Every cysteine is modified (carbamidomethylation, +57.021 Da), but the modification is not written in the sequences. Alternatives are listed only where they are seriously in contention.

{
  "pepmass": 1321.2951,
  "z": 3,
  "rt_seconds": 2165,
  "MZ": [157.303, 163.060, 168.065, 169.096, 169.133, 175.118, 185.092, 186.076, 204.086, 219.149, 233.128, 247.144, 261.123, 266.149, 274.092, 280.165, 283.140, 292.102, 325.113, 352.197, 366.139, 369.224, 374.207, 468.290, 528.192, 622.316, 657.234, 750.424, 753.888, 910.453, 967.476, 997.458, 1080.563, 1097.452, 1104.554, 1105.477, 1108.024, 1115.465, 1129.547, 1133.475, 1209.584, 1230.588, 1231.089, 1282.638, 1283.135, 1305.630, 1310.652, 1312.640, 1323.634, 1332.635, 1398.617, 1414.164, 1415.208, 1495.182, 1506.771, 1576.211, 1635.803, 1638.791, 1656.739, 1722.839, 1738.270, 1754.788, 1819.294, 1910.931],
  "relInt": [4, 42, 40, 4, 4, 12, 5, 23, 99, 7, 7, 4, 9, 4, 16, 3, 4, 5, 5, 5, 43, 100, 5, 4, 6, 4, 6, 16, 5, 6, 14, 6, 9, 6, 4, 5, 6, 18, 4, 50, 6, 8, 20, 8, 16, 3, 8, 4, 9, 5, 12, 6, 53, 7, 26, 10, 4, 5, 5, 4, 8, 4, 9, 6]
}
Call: GVDSDCPSTTLPPAPATSPSISTSEPVTELGCPNAVPPR
Confidence in the match: good, 90%
Theoretical neutral mass: 3960.8721 Da
Precursor mass error: -2.2 ppm
Explained intensity: 47%
Bonds covered: 15 of 38
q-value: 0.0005
Observed mass: 3960.863 Da
Order taken from the database: G1-L11, P12-A14, P15-S18, P19-I21, S22-T23, P26-V27, T28-E29, P33-A35
Matched peaks: int(PA) 169.10, y(1) 175.12, int(PS) 185.09, int(PPA) 266.15, int(PNA) 283.14, y(3)-NH3 352.20, y(3) 369.22, y(4) 468.29, y(7) 750.42, y(14)++ 753.89, y(8) 910.45, y(9) 967.48, y(10) 1080.56, y(21)++ 1104.55, a(11) 1105.48, b(11)-H2O 1115.47, b(11) 1133.48, y(25)++ 1282.64, y(25)++ iso1 1283.14, y(12) 1310.65, b(14) 1398.62, y(28)++ 1415.21, y(14) 1506.77, y(15) 1635.80, y(16) 1722.84, b(18) 1754.79, y(18) 1910.93

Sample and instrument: enzyme=trypsin. Fragmentation was done with HCD.